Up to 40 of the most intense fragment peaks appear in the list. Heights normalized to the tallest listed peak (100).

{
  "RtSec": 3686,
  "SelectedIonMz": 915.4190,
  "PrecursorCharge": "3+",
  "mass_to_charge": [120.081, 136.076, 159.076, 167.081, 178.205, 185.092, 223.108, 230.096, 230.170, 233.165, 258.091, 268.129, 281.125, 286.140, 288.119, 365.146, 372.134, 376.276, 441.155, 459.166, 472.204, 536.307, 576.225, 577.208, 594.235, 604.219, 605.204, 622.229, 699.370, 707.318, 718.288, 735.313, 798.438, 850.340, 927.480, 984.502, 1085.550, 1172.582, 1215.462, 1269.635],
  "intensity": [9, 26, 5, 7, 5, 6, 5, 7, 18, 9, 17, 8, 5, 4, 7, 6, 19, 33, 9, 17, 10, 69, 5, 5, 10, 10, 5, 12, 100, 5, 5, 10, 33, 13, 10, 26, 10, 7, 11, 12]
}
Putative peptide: FLPC[Carbamidomethyl]NSYIDSYDPSTGEVYC[Carbamidomethyl]K[TMT6plex] (prob. 0.90)
Elemental formula: C119[13C]4H179N26[15N]O40S2 | Monoisotopic mass: 2743.2349 Da | Neutral mass: 2743.235 Da
What each peak is:
120.081,F immonium
136.076,Y immonium
159.076,internal-TG
167.081,internal-PS-H2O
185.092,internal-PS
230.096,internal-PC[Carbamidomethyl]-CO
230.170,intact tag
233.165,a2
258.091,internal-PC[Carbamidomethyl]
268.129,internal-PST-H2O
286.140,internal-PST
288.119,internal-TGE
365.146,internal-NSY
372.134,internal-PC[Carbamidomethyl]N
376.276,y1
459.166,internal-PC[Carbamidomethyl]NS
472.204,internal-PSTGE
536.307,y2
622.229,internal-PC[Carbamidomethyl]NSY
699.370,y3
735.313,internal-PC[Carbamidomethyl]NSYI
798.438,y4
927.480,y5
984.502,y6
1085.550,y7
1172.582,y8
1269.635,y9

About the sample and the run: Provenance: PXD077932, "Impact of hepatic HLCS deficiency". The material is from Mus musculus. Sample conditions: run type: fraction series; material: liver; genotype: Hlcs floxed; time: 24 h fasted; tmt mix: eGFP-injected control and iCre-injected Hlcs liver knockout; fraction: 14. The protease used was trypsin. Note that the data were acquired on Orbitrap Fusion Lumos with HCD fragmentation.